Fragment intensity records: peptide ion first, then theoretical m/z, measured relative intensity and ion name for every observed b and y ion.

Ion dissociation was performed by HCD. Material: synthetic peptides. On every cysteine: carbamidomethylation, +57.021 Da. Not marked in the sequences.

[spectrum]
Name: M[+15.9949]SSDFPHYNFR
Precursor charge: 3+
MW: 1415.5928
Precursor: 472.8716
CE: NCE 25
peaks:
ion at 175.119, 49 (y1)
ion at 235.075, 104 (b2)
ion at 322.187, 35 (y2)
ion at 368.680, 361 (y5(2+))
ion at 409.661, 10 (b7(2+))
ion at 417.206, 999 (y6(2+))
ion at 436.230, 110 (y3)
ion at 437.134, 31 (b4)
ion at 490.741, 596 (y7(2+))
ion at 548.254, 330 (y8(2+))
ion at 584.202, 19 (b5)
ion at 591.770, 626 (y9(2+))
ion at 599.294, 373 (y4)
ion at 635.286, 536 (y10(2+))
ion at 681.255, 25 (b6)
ion at 736.353, 147 (y5)
ion at 833.405, 284 (y6)
ion at 980.474, 17 (y7)

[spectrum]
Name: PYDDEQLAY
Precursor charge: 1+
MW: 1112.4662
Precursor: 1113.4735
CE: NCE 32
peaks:
ion at 182.081, 30 (y1)
ion at 253.118, 30 (y2)
ion at 261.123, 204 (b2)
ion at 376.150, 531 (b3)
ion at 491.177, 999 (b4)
ion at 620.220, 512 (b5)
ion at 748.278, 599 (b6)
ion at 861.362, 178 (b7)
ion at 932.400, 57 (b8)

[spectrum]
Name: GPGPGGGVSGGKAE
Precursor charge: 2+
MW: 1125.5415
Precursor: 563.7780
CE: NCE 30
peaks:
ion at 148.060, 168 (y1)
ion at 155.081, 370 (b2)
ion at 212.103, 331 (b3)
ion at 219.098, 263 (y2)
ion at 309.156, 71 (b4)
ion at 347.193, 78 (y3)
ion at 366.177, 159 (b5)
ion at 404.214, 97 (y4)
ion at 423.199, 147 (b6)
ion at 454.733, 47 (b12(2+))
ion at 458.230, 999 (y11(2+))
ion at 461.235, 183 (y5)
ion at 480.220, 82 (b7)
ion at 486.741, 434 (y12(2+))
ion at 490.251, 508 (b13(2+))
ion at 535.267, 427 (y13(2+))
ion at 548.267, 355 (y6)
ion at 579.289, 175 (b8)
ion at 647.336, 73 (y7)
ion at 666.321, 82 (b9)
ion at 704.357, 161 (y8)
ion at 723.342, 70 (b10)
ion at 761.379, 254 (y9)
ion at 780.363, 164 (b11)
ion at 818.400, 241 (y10)
ion at 908.458, 167 (b12)
ion at 915.453, 308 (y11)
ion at 972.474, 700 (y12)

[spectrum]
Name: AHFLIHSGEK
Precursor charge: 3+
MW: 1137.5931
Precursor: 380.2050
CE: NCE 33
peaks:
ion at 147.113, 846 (y1)
ion at 209.103, 999 (b2)
ion at 279.138, 226 (y5(2+))
ion at 333.177, 164 (y3)
ion at 335.680, 65 (y6(2+))
ion at 356.172, 453 (b3)
ion at 360.203, 96 (b6(2+))
ion at 420.209, 446 (y4)
ion at 469.256, 225 (b4)
ion at 557.268, 226 (y5)
ion at 582.340, 158 (b5)
ion at 670.352, 178 (y6)

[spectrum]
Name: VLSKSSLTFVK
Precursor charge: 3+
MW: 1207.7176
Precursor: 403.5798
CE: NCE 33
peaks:
ion at 147.113, 359 (y1)
ion at 197.128, 7 (y3(2+))
ion at 213.160, 107 (b2)
ion at 246.181, 254 (y2)
ion at 300.192, 8 (b3)
ion at 393.250, 183 (y3)
ion at 455.274, 147 (y8(2+))
ion at 494.297, 284 (y4)
ion at 498.790, 218 (y9(2+))
ion at 515.319, 9 (b5)
ion at 555.332, 113 (y10(2+))
ion at 602.351, 25 (b6)
ion at 607.381, 77 (y5)
ion at 694.413, 233 (y6)
ion at 781.445, 999 (y7)
ion at 909.540, 105 (y8)
ion at 996.572, 112 (y9)

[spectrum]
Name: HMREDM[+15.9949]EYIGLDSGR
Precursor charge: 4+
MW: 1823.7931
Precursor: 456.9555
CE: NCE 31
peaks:
ion at 175.119, 272 (y1)
ion at 232.140, 105 (y2)
ion at 319.172, 514 (y3)
ion at 335.142, 40 (b5(2+))
ion at 408.660, 182 (b6(2+))
ion at 434.199, 875 (y4)
ion at 473.181, 999 (b7(2+))
ion at 547.283, 169 (y5)
ion at 554.713, 446 (b8(2+))
ion at 604.305, 498 (y6)
ion at 639.766, 140 (b10(2+))
ion at 669.277, 45 (b5)
ion at 945.355, 189 (b7)
ion at 1108.419, 43 (b8)

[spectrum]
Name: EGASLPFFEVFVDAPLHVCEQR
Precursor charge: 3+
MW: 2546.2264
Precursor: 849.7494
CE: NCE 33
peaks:
ion at 175.119, 167 (y1)
ion at 187.071, 402 (b2)
ion at 258.108, 256 (b3)
ion at 303.178, 263 (y2)
ion at 345.140, 324 (b4)
ion at 414.693, 114 (y6(2+))
ion at 432.220, 89 (y3)
ion at 458.225, 171 (b5)
ion at 519.761, 168 (y8(2+))
ion at 555.277, 295 (b6)
ion at 555.280, 295 (y9(2+))
ion at 612.793, 66 (y10(2+))
ion at 662.327, 125 (y11(2+))
ion at 691.319, 295 (y5)
ion at 735.862, 246 (y12(2+))
ion at 785.396, 185 (y13(2+))
ion at 828.378, 289 (y6)
ion at 849.917, 248 (y14(2+))
ion at 923.451, 322 (y15(2+))
ion at 941.462, 75 (y7)
ion at 1038.515, 999 (y8)
ion at 1045.512, 386 (y17(2+))
ion at 1109.552, 672 (y9)
ion at 1224.579, 640 (y10)
ion at 1224.594, 640 (b11)
ion at 1323.647, 396 (y11)
ion at 1323.662, 396 (b12)
ion at 1470.716, 418 (y12)
ion at 1569.784, 114 (y13)
ion at 1698.827, 57 (y14)